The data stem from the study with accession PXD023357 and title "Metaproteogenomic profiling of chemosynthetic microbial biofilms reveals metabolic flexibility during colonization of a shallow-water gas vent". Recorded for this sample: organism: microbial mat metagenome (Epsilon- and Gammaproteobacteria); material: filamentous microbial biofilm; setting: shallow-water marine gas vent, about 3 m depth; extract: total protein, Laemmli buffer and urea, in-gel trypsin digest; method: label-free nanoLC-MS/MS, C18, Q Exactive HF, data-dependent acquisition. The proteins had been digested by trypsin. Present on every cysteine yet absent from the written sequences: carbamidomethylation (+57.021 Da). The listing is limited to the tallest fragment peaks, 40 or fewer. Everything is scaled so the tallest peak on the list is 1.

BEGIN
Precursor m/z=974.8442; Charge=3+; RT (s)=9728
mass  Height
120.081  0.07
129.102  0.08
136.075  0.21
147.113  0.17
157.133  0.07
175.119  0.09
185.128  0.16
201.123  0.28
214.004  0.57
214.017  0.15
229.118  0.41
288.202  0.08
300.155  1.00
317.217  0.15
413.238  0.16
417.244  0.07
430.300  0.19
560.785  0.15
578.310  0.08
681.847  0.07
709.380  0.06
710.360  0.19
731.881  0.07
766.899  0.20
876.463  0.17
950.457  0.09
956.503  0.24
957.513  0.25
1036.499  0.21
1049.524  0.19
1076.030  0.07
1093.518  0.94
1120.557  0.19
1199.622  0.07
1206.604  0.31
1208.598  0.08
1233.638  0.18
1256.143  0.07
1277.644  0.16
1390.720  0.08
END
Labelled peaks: y1 +K = 147.113, y3 +GL = 317.217, y4 +I = 430.300, y8 = 876.463, y9 +C = 1036.499, y10 +G = 1093.518, y11 +L = 1206.604, y12 +A = 1277.644, y13 +L = 1390.720, b2 +DI = 229.118, b3 +A = 300.155, b4 +L = 413.238, b12²⁺ = 681.847, b14²⁺ +VA = 766.899, y1-H2O = 129.102, a2 = 201.123, internal IA-CO = 157.133, internal IA = 185.128, internal PVLHM = 578.310
Suggested sequence: DIALPVLHMPQM[+15.9949]VALALGCTESEIGLK (prob. 55%); else DIALPVLHM[+15.9949]PQMVALALGCTESEIGLK (prob. 45%)
Precursor neutral mass: 2921.511 Da